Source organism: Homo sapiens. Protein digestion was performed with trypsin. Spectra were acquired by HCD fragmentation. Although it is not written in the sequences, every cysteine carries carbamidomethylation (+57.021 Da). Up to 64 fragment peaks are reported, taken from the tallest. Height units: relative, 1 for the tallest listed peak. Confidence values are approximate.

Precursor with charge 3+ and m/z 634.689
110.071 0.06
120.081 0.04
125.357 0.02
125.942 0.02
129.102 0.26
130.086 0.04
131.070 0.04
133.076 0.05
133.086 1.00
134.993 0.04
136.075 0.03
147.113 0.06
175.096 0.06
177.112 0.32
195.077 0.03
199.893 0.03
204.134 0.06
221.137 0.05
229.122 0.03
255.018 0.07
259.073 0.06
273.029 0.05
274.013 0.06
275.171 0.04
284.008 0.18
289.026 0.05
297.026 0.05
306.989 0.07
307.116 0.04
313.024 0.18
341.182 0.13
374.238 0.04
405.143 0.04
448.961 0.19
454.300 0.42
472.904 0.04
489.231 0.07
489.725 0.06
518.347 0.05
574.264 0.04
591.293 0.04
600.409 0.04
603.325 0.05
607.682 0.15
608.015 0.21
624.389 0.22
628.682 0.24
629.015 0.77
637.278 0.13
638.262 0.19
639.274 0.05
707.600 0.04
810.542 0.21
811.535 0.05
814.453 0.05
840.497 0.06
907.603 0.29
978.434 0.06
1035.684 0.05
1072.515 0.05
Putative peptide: QM(ox)ELHPDKPPILLVAGK, probability 99%
Calculated monoisotopic mass: 1901.0445 Da; Share of listed intensity explained: 51%; From protein: Unconventional myosin-VI (MYO6, Q9UM54); Protein's organism: Homo sapiens
Peak identities: y1 (147.11) | y2 (204.13) | y3 (275.17) | y4 (374.24) | y6 (600.41) | y8 (810.54) | y9 (907.60) | y9++ (454.30) | y10 (1035.68) | y10++ (518.35) | y12++ (624.39) | b3 (405.14) | b14++ (814.45) | y1-H2O (129.10) | y1-NH3 (130.09) | b2-NH3 (259.07) | b5-H2O (637.28) | b5-NH3 (638.26) | b8-NH3 (978.43) | b8-H2O++ (489.23) | b8-NH3++ (489.73) | prec-H2O+++ (628.68) | prec-NH3+++ (629.02) | internal PDK (341.18) | H immonium (110.07)